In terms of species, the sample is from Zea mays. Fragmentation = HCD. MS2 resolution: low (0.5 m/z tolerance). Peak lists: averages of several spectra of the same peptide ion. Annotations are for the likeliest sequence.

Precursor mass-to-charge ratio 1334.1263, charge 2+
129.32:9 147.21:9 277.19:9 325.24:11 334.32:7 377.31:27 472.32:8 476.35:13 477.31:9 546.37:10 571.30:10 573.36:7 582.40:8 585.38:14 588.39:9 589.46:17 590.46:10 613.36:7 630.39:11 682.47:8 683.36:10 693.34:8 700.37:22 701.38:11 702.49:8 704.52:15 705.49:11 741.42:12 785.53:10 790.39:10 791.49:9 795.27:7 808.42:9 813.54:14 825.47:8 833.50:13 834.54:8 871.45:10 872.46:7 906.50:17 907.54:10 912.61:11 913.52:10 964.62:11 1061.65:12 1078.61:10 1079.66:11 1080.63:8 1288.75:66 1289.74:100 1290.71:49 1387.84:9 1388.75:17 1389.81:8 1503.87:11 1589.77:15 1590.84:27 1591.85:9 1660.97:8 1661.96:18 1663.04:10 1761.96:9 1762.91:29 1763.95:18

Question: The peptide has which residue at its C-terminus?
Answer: Lysine [K].

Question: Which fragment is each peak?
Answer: 147.21 y(1), 377.31 y(3), 476.35 y(4), 589.46 y(5), 704.52 y(6), 833.50 y(7), 964.62 y(8), 1288.75 y(11), 1387.84 y(12), 1660.97 y(15), 1761.96 y(16), 277.19 b(2), 334.32 b(3), 693.34 b(7), 906.50 b(9), 790.39 b(8)-NH3, 1061.65 y(9)-NH3 or b(11)-NH3, 1078.61 y(9) or b(11), 1589.77 y(14) or b(16), 834.54 y(7) 13C, 907.54 b(9) 13C

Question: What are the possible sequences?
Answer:
1. FEGSSGQNVTASDVPLNMEDLVTEK (prob. 99%)